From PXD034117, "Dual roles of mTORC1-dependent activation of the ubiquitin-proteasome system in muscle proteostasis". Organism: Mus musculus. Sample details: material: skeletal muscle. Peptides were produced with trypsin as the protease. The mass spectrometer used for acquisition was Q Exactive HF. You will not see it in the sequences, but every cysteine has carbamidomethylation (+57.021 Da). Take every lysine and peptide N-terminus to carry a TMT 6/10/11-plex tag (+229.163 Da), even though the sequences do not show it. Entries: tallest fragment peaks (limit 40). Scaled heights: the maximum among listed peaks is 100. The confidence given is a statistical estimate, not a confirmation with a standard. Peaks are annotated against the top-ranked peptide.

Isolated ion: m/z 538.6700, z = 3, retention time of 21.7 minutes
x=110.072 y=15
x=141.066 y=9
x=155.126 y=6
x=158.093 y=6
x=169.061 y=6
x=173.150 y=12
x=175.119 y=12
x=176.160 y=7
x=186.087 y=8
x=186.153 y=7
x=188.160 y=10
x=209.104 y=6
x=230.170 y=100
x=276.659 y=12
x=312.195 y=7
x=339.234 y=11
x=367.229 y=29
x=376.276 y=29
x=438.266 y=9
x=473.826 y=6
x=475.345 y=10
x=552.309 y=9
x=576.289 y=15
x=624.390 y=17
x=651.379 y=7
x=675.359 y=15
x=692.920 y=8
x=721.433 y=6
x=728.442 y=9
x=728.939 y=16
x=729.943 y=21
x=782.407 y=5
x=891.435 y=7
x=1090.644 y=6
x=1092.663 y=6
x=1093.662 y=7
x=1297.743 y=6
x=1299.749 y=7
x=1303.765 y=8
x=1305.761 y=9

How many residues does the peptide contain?
The peptide has 8 residues.

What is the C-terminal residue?
Lysine [K].

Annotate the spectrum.
376.28 [y1 +K]; 475.35 [y2 +V]; 473.83 [y4++ +NK]; 624.39 [y7++ +ATE]; 367.23 [b1 +H]; 438.27 [b2 +A]; 782.41 [b5 +TEN]; 339.23 [a1]; 110.07 [imm H]; 230.17 [intact tag]

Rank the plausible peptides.
  HATENKVK, probability 99%

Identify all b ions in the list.
b1, b2 and b5.

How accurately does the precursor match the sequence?
Since the calculated m/z is 538.6696, the error works out to +0.8 ppm.

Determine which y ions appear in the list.
y1, y2, y4 and y7.